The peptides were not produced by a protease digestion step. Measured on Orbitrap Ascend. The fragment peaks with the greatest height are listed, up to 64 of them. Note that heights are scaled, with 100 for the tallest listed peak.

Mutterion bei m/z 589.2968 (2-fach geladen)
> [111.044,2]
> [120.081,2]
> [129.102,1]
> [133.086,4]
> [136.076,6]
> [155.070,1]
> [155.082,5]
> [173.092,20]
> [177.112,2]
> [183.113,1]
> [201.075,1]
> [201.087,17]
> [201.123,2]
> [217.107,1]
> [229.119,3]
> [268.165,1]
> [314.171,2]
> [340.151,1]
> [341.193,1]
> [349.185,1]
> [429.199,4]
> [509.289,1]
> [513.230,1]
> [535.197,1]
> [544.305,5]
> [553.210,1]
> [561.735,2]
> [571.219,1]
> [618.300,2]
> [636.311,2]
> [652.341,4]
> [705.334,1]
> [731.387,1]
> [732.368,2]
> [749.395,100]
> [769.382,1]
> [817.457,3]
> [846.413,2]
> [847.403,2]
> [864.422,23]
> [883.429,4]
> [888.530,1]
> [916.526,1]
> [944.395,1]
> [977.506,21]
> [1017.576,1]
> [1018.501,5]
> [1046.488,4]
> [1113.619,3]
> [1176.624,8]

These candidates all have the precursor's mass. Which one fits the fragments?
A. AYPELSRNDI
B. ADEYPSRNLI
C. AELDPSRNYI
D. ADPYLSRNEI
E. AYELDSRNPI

C: AELDPSRNYI.

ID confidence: confident, 99%
Fragment annotation:
* 749.395 = y6
* 864.422 = y7
* 977.506 = y8
* 173.092 = a2
* 201.087 = b2
* 136.076 = imm. Y
* 1018.501 = a9
* 1046.488 = b9
* 883.429 = b8
* 429.199 = b4
* 652.341 = y5
* 229.119 = int(LD)
* 618.300 = int(PSRNY)
* 314.171 = b3
* 732.368 = y6-NH3
* 847.403 = y7-NH3
* 846.413 = y7-H2O
* 201.123 = int(LD-CO)
* 769.382 = b7
* 341.193 = int(PSR)
* 731.387 = y6-H2O